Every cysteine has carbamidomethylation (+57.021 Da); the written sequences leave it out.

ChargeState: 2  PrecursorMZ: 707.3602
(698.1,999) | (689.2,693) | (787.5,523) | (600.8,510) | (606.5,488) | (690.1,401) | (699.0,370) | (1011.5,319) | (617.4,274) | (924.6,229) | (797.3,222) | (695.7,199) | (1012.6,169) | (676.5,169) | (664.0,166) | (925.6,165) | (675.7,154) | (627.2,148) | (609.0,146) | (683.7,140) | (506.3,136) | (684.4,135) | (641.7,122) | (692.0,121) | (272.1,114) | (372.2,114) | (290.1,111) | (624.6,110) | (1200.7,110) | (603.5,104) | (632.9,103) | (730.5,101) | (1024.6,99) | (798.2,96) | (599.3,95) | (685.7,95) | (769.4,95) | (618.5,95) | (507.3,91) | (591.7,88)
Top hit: MASLSHGIGTSPQK - 99%
Mods: none | Formula: C59H100N18O20S | Precursor mass error: -1.7 ppm | Explained intensity: 55% | Bond coverage: 8 of 13 | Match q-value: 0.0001 | Organism: Trypanosoma brucei | Neutral mass: 1412.706 Da
Identified fragments: 698.1: precursor-H2O++; 787.5: y8; 606.5: y12++; 1011.5: y10; 617.4: y6; 924.6: y9; 797.3: b8; 1012.6: y10 13C; 925.6: y9 13C; 627.2: b6; 506.3: y10++; 684.4: b7; 272.1: b3-H2O; 372.2: y3; 290.1: b3; 730.5: y7; 1024.6: b11-H2O; 798.2: b8 13C; 599.3: a6 or y6-H2O; 769.4: y8-H2O or a8; 618.5: y6 13C

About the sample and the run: Derived from Trypanosoma brucei brucei TREU927. Conditions of this sample: strain: TREU927; material: affinity-purified mitoribosomal small subunit assembly intermediate. The protease used was trypsin. Recorded on LTQ Orbitrap Elite. Fragment masses are of low resolution, good to about 0.5 m/z.